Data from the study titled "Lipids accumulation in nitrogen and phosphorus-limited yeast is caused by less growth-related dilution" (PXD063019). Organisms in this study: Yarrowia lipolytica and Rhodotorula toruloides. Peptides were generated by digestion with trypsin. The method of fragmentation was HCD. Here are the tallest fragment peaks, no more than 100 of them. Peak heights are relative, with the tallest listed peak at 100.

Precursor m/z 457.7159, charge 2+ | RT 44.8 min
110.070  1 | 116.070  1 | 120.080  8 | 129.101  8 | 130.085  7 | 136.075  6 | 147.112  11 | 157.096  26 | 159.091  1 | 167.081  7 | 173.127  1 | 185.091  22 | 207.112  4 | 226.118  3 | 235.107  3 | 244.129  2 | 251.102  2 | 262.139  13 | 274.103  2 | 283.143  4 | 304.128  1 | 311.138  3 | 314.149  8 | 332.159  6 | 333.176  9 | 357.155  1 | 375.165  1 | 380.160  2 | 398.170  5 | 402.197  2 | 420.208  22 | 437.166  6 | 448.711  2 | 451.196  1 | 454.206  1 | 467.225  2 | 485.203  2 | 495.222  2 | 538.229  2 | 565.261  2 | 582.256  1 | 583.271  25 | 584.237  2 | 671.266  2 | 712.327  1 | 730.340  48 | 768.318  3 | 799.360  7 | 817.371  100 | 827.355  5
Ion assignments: 120.080 -> F immonium; 129.101 -> y1-H2O; 130.085 -> y1-NH3; 136.075 -> Y immonium; 147.112 -> y1; 157.096 -> a2; 167.081 -> b2-H2O; 185.091 -> b2; 207.112 -> internal SF-CO; 235.107 -> internal SF; 244.129 -> y2-H2O; 251.102 -> internal YS; 262.139 -> y2; 274.103 -> internal SAD; 283.143 -> internal FY-CO; 311.138 -> internal FY; 314.149 -> b3-H2O; 332.159 -> b3; 333.176 -> y3; 357.155 -> y6-NH3(2+); 380.160 -> internal SFY-H2O; 398.170 -> internal SFY; 402.197 -> y4-H2O; 420.208 -> y4; 437.166 -> internal YSAD; 448.711 -> p-H2O(2+); 467.225 -> a4; 485.203 -> internal SFYS; 495.222 -> b4; 565.261 -> y5-H2O; 582.256 -> b5; 583.271 -> y5; 712.327 -> y6-H2O; 730.340 -> y6; 768.318 -> b7; 799.360 -> y7-H2O; 817.371 -> y7
Ranking: {"PSFYSADK": 0.99}
Calculated mass: 913.4181 Da | Precursor mass error: -1.0 ppm | Intensity explained: 94% | Backbone bonds with an ion: 7 of 7 | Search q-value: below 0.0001 | Order taken from the database: none